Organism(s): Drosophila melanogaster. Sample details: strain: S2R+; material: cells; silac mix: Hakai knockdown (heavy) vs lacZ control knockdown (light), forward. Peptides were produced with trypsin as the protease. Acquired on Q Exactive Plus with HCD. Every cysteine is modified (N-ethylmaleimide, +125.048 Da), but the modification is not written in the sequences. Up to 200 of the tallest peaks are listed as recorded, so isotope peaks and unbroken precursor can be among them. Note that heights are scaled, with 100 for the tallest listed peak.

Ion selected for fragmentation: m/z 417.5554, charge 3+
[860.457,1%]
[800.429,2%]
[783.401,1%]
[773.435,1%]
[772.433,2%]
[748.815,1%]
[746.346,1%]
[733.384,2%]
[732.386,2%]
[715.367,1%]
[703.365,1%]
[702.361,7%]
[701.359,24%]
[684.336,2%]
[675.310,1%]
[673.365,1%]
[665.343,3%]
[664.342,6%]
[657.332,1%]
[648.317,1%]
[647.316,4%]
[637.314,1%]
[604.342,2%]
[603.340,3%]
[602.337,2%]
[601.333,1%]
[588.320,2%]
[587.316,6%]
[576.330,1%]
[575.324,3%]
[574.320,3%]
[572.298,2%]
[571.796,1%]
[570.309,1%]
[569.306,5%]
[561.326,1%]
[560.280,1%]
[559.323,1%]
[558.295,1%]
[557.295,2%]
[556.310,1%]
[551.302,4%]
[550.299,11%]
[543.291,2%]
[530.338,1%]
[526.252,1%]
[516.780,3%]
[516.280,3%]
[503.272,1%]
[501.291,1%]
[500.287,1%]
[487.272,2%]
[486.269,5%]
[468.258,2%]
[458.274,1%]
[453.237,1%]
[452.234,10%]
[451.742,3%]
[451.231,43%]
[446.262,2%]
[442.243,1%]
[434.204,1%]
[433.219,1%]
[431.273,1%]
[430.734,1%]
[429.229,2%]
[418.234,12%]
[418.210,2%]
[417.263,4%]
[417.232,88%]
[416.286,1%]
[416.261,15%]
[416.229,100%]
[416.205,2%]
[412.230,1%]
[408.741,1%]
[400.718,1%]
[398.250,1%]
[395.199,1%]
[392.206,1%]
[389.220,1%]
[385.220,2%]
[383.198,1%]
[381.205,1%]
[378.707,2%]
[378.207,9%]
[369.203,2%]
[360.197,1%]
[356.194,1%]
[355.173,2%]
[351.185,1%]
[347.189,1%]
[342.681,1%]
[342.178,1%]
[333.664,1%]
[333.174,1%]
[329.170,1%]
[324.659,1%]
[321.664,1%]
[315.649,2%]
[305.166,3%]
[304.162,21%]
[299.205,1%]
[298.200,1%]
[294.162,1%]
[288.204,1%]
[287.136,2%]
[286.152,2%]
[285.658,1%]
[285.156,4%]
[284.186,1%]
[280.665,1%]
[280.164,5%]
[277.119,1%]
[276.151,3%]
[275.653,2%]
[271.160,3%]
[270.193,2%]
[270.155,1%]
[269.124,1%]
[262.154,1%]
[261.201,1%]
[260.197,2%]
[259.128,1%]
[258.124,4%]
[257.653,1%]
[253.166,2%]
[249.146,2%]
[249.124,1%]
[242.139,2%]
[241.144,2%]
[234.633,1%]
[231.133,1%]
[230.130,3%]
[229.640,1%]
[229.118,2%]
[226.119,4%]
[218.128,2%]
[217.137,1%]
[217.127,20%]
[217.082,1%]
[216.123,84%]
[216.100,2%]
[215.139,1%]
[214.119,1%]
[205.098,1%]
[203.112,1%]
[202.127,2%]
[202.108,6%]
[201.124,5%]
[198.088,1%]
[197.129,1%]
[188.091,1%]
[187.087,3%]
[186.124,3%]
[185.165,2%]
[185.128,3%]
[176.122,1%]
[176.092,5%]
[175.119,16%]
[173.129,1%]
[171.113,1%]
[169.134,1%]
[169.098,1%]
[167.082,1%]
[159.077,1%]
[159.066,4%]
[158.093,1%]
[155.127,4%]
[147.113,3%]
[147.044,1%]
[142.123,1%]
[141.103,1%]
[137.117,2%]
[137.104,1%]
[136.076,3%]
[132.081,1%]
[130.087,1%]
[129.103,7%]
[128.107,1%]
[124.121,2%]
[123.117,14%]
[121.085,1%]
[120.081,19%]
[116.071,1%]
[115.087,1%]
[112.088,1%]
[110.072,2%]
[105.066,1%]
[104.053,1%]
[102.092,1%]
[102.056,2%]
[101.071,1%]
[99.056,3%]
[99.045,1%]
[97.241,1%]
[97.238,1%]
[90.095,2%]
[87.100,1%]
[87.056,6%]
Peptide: LRDTTNVFER
Probability correct: 99%
Modifications: none
Chemical formula: C53H87N17O18
Calculated monoisotopic mass: 1249.6415 Da
Error: +2.3 ppm
Backbone bonds with an ion: 8 of 9
Protein match: Nuclear pore complex protein Nup58 (Nup58, Q9VDV3)
Position in protein: 492-501
Order taken from the database: L1-R2
Labelled peaks: 451.231 y_3+, 701.359 b_6+, 304.162 y_2+, 120.081 imm(F), 175.119 y_1+, 550.299 y_4+, 452.234 y_3+ M+1, 702.361 b_6+ M+1, 664.342 y_5+, 587.316 b_5+, 87.056 imm(N), 486.269 b_4+, 569.306 b_5-H2O+, 647.316 y_5-NH3+, 285.156 b_5-H2O++, 551.302 y_4+ M+1, 226.119 y_3++, 186.124 NV-CO internal, 305.166 y_2+ M+1, 665.343 y_5+ M+1, 275.653 y_4++, 286.152 y_2-H2O+, 800.429 b_7+, 468.258 b_4-H2O+, 253.166 b_2-NH3+, 102.056 imm(E), 270.193 b_2+, 216.100 TN internal, 684.336 b_6-NH3+, 287.136 y_2-NH3+, 772.433 a_7+, 385.220 b_3+, 588.320 b_5+ M+1, 487.272 b_4+ M+1, 783.401 b_7-NH3+, 453.237 y_3+ M+2, 285.658 b_5-H2O++ M+1, 673.365 a_6+, 648.317 y_5-NH3+ M+1, 342.178 b_6-H2O++, 560.280 y_9-H2O++, 277.119 FE internal, 294.162 b_5++, 158.093 y_1-NH3+, 703.365 b_6+ M+2, 198.088 TN-H2O internal, 234.633 b_4-H2O++, 773.435 a_7+ M+1, 559.323 a_5+, 176.122 y_1+ M+1, 570.309 b_5-H2O+ M+1, 249.124 FE-CO internal, 434.204 y_3-NH3+, 214.119 NV internal, 351.185 b_6++, 342.681 b_6-H2O++ M+1, 458.274 a_4+, 392.206 b_7-NH3++, 433.219 y_3-H2O+, 400.718 b_7++, 121.085 imm(F) M+1, 383.198 y_6++, 112.088 imm(R-NH3), 217.082 DT internal